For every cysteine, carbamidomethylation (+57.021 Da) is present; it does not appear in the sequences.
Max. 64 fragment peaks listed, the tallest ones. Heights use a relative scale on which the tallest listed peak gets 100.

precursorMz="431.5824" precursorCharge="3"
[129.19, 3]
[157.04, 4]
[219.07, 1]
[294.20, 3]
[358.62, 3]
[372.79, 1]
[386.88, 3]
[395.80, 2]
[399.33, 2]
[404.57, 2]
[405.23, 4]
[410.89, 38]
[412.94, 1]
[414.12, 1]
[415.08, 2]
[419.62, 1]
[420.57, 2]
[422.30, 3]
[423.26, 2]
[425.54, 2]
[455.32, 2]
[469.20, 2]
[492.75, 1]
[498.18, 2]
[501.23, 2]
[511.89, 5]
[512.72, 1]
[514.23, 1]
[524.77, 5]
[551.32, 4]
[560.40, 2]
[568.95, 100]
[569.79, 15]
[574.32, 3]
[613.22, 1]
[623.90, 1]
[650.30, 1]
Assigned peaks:
386.88 → y7 2+
455.32 → y8 2+
511.89 → y9 2+
568.95 → y10 2+
157.04 → b2
Top candidate: GVNLHPSTNIIK - secure, 99%
Molecular formula: C57H97N17O17; Precursor mass error: +0.4 ppm; Intensity explained: 50%; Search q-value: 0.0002; Protein: GRase (KP509_22G081700, A0A8T2SA43)

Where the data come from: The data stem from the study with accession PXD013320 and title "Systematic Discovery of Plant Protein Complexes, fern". Source organism: Ceratopteris richardii. Recorded for this sample: run type: fraction series; material: frond extract; extract: native extract, size exclusion chromatography. Digestion of the proteins employed trypsin. The experiment used Orbitrap Fusion as its mass spectrometer. The fragment scans are low resolution (about ±0.5 m/z).